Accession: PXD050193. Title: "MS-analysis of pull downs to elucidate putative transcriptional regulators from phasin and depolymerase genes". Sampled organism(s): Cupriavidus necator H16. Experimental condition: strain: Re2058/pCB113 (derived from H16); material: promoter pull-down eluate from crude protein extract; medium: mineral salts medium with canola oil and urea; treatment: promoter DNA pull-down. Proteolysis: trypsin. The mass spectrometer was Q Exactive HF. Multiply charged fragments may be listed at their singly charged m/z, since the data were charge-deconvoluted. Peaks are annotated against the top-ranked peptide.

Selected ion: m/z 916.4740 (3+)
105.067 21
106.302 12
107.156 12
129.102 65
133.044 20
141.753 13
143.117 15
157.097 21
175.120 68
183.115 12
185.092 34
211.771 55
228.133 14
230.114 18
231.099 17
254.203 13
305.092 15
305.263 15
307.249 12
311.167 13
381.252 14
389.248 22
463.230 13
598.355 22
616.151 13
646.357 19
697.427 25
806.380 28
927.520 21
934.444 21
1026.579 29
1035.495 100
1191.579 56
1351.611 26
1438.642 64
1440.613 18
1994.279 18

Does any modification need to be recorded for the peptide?
Yes, list carbamidomethylation on C15 and carbamidomethylation on C20.

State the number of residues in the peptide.
25 residues.

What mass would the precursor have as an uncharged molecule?
Applying (m/z − 1.00728) × 3 yields 2746.400 Da.

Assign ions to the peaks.
y1 at 175.120 | y3 at 389.248 | y5 at 646.357 | y6 at 806.380 | y7 at 934.444 | y8 at 1035.495 | y10 at 1191.579 | y11 at 1351.611 | y12 at 1438.642 | b6 at 598.355 | b7 at 697.427 | b9 at 927.520 | b10 at 1026.579 | int GV-CO at 129.102 | int GV at 157.097 | int AGV at 228.133 | int TQ at 230.114 | int TE at 231.099 | int SC(+57.02)G at 305.092 | imm(C(cam)) at 133.044

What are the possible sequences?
{"LKEAGVVTEVIAVSC(+57.02)GVTQC(+57.02)QETLR": "98%"}

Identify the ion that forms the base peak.
Ion y8 is the peak at m/z 1035.495: the last 8 residues (TQCQETLR), charge 1+.

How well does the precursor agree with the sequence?
The m/z calculates to 916.4737, so the error is +0.3 ppm.

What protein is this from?
Electron transfer flavoprotein subunit beta (fixA, Q0KDG0), residues 49 to 73.